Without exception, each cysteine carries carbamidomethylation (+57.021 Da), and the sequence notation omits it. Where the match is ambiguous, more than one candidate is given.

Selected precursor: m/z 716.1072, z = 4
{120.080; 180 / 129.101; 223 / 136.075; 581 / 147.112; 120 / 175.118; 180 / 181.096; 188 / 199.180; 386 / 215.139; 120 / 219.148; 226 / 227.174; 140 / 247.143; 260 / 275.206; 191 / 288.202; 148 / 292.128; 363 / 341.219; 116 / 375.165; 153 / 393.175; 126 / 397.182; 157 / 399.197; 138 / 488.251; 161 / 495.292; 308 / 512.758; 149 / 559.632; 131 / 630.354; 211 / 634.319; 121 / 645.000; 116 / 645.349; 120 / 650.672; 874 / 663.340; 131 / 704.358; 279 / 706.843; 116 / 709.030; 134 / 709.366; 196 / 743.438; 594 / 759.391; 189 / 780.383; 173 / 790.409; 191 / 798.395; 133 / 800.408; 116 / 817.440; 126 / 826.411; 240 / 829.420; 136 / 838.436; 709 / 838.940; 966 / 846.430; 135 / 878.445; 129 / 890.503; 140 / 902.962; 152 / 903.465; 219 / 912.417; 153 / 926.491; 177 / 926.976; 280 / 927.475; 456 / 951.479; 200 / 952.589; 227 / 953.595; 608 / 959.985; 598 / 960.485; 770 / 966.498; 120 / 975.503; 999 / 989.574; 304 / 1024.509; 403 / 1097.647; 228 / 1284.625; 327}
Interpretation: YQTIQYDPPETKLPYPTYWSDKK
Certainty: 0.99
PTMs: none
Formula: C135H193N29O40
Precursor error: +1.3 ppm
From protein: SWI/SNF chromatin-remodeling complex subunit SNF5 (SNF5, P18480)
Residues whose order the peaks leave open: Y1-Q2, I4-Q5, Y6-D7, E10-L13, P14-Y15, P16-T17, W19-D21
Interpreted peaks:
- 129.101: y1-H2O
- 136.075: immonium Y
- 147.112: y1
- 275.206: y2
- 292.128: b2
- 375.165: b3-H2O
- 393.175: b3
- 488.251: b4-H2O
- 512.758: y8^2+
- 634.319: b5
- 650.672: y16^3+
- 663.340: y5
- 780.383: b13-H2O^2+
- 826.411: y6
- 878.445: y14^2+
- 912.417: b7
- 926.976: y15^2+
- 927.475: y15^2+ 13C
- 966.498: y16-H2O^2+
- 975.503: y16^2+
- 1024.509: y8
- 1284.625: y10

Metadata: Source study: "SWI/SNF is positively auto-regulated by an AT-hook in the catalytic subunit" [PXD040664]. The analysed material came from Saccharomyces cerevisiae. The sample: material: purified SWI/SNF complex bound to nucleosomes; treatment: BS3 crosslinking; dose: 115 uM BS3; time: 2 h crosslinking. Digestion was done with trypsin. Mass spectrometer LTQ Orbitrap Elite, fragmentation HCD.